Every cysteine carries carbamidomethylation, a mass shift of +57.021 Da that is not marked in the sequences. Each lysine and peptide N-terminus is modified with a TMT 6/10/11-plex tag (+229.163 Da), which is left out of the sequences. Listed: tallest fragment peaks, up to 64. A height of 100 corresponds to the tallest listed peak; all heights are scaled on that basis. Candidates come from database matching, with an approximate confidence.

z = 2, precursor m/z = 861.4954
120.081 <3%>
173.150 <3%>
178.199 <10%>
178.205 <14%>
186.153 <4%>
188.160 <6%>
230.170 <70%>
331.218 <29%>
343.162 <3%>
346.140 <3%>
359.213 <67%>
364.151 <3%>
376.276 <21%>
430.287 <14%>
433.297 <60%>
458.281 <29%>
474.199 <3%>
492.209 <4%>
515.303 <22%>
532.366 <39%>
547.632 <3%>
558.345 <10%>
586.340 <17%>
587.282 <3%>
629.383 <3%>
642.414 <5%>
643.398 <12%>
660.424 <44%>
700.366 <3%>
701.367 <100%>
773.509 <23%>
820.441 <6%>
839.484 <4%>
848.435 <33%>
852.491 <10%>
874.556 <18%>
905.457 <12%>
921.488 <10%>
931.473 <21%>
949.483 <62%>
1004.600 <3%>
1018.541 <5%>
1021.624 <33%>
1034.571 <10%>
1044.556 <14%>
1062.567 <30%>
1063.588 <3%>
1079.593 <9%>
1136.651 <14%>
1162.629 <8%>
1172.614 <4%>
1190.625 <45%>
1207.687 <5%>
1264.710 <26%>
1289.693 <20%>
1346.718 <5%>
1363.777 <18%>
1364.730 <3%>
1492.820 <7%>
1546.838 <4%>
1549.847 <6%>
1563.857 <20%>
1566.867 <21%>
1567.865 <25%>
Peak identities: b5 at 701.367 | cleaved tag at 230.170 | b1 at 359.213 | b7 at 949.483 | y2 at 433.297 | b9 at 1190.625 | y4 at 660.424 | y3 at 532.366 | b6 at 848.435 | y7 at 1021.624 | b8 at 1062.567 | b2 at 458.281 | a1 at 331.218 | y10 at 1264.710 | y5 at 773.509 | b3 at 515.303 | y1 at 376.276 | b7-H2O at 931.473 | b10 at 1289.693 | y11 at 1363.777 | y6 at 874.556 | b4 at 586.340 | a2 at 430.287 | y8 at 1136.651 | b8-H2O at 1044.556 | y4-NH3 at 643.398 | p-H2O++ at 852.491 | a7 at 921.488 | a4 at 558.345 | a8 at 1034.571 | a9 at 1162.629 | a6 at 820.441 | y9 at 1207.687 | y4-H2O at 642.414 | b11 at 1346.718 | b9-H2O at 1172.614 | Imm-F at 120.081 | internal VGAD at 343.162 | internal DFT-H2O at 346.140 | internal DFT at 364.151 | y7-NH3 at 1004.600
Proposed peptide: EVGADFTIQVGK (high)
Molecular formula: C72[13C]8H130N16[15N]2O23
Precursor error: -0.2 ppm
Matched intensity: 85%
Bonds covered: 11 of 11
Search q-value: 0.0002
Protein: Sorbitol dehydrogenase (Sord, Q64442)
Residues: 215-226
Organism: Mus musculus
Measured neutral mass: 1720.976 Da
Residues the ladder does not order: none

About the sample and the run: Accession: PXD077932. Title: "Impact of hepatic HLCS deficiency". Derived from Mus musculus. Conditions of this sample: run type: fraction series; material: liver; genotype: Hlcs floxed; time: 24 h fasted; tmt mix: eGFP-injected control and iCre-injected Hlcs liver knockout; fraction: 4. The digest was prepared with trypsin. Instrument = Orbitrap Fusion Lumos; fragmentation = HCD.